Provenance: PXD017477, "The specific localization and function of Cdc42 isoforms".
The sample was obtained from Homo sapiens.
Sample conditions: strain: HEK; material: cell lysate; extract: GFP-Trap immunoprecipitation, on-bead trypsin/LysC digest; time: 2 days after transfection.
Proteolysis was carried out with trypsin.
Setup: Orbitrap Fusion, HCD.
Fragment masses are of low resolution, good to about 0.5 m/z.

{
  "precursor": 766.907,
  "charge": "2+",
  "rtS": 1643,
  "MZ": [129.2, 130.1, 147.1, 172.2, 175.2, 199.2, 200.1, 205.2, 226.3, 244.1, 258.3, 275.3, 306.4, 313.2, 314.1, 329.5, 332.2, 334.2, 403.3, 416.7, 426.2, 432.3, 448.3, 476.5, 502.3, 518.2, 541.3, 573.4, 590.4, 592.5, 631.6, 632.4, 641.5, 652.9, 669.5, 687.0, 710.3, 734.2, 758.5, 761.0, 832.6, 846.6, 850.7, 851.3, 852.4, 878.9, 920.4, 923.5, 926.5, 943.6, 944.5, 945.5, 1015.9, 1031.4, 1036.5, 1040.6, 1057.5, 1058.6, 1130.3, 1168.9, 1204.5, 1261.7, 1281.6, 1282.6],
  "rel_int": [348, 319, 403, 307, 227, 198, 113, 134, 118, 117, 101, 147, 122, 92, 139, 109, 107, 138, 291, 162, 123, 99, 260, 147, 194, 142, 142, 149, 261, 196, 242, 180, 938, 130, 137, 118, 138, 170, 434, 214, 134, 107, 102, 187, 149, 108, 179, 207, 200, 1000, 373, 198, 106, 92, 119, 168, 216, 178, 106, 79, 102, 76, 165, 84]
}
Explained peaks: 147.1 y1 +K, 275.3 y2 +Q, 403.3 y3 +K, 518.2 y4 +D, 846.6 y7 +NTL, 943.6 y8 +P, 1057.5 y9 +N, 1204.5 y10 +F, 1261.7 y11 +G, 329.5 b4, 476.5 b5 +F, 590.4 b6 +N, 129.2 y1-H2O, 258.3 y2-NH3, 926.5 y8-NH3, 1040.6 y9-NH3, 573.4 b6-NH3, 669.5 b7-H2O, 244.1 a3, 448.3 a5, 631.6 y5 or y11^2, 944.5 y8 iso1, 1058.6 y9 iso1
Ranking:
  LGTGFNPNTLDKQK (99%)
Calculated monoisotopic mass: 1531.7995 Da | Bonds covered: 9 of 13 | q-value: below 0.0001 | From protein: Dedicator of cytokinesis protein 7 (DOCK7, Q96N67) | Position in protein: 134-147 | Taxon: Homo sapiens | Residues whose order the peaks leave open: L1-T3, N8-L10